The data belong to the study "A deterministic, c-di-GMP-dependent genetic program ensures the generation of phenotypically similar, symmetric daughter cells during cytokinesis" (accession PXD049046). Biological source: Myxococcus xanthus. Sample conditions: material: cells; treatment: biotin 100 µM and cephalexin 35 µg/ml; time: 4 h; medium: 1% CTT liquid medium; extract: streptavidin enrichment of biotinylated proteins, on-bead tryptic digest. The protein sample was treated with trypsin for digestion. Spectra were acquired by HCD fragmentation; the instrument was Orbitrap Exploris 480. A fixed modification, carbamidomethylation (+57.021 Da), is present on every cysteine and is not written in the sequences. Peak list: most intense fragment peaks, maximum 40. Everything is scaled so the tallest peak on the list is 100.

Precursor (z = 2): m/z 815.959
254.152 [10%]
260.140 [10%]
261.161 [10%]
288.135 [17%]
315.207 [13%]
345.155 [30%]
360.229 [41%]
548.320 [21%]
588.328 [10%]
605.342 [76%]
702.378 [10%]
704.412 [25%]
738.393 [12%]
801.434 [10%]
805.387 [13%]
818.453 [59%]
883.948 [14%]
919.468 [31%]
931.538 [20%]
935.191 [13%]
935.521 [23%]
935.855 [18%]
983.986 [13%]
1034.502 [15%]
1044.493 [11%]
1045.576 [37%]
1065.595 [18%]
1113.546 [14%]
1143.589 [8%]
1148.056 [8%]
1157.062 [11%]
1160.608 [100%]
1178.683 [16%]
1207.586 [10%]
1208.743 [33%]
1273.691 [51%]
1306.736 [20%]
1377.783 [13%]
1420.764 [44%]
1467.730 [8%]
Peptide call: GPVAGALSQVSFGSLLK
Match probability: 0.90
Modified residues: none | Molecular formula: C74H123N19O22 | Calculated mass: 1629.9090 Da | Protein: Diguanylate cyclase (HNV28_32965, A0A7Y4MVV1) | Residues: 504-520 | Taxon: Myxococcus xanthus | Observed mass: 1629.903 Da | Order not fixed by the main ion series: G1-V3, G5-A6, S8-K17
Peak identities:
mz,ion
254.152,b3
548.320,b7-H2O
1065.595,y10
1178.683,y11
1306.736,y13
1377.783,y14